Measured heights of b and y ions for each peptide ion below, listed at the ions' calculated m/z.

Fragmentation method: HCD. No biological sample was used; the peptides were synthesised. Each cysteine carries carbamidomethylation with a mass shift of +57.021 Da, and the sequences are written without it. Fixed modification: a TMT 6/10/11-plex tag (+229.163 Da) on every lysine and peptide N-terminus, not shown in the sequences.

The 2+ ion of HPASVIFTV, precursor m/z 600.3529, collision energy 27
110.07 2 immonium H
118.09 3 y1
219.13 40 y2
311.68 10 b4++
361.21 63 b5++
366.20 16 y3
367.23 10 b1
417.76 100 b6++
491.29 34 b7++
535.32 4 b3
541.81 32 b8++
622.35 6 b4
721.42 35 b5
834.50 60 b6
981.57 24 b7

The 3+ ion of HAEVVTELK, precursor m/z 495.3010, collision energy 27
219.64 1 b2++
245.18 4 y2++
284.16 29 b3++
309.70 1 y3++
333.69 100 b4++
360.23 15 y4++
367.23 5 b1
376.28 90 y1
383.23 30 b5++
409.76 2 y5++
433.75 27 b6++
438.27 3 b2
489.36 89 y2
498.27 16 b7++
567.31 38 b3
618.40 44 y3
666.38 67 b4
719.45 68 y4
765.45 32 b5
818.52 7 y5
866.49 5 b6
917.59 1 y6
995.54 6 b7

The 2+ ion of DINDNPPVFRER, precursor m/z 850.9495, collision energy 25
175.12 15 y1
304.16 2 y2
345.20 9 b1
458.28 2 b2
507.78 9 y8++
572.32 4 b3
607.33 2 y4
678.85 93 y11++
687.35 100 b4
763.89 14 b11++
801.39 22 b5
900.51 18 y7
1014.55 82 y8
1094.57 2 b8
1129.57 3 y9
1243.62 2 y10
1356.70 6 y11
1397.74 1 b10
1526.78 10 b11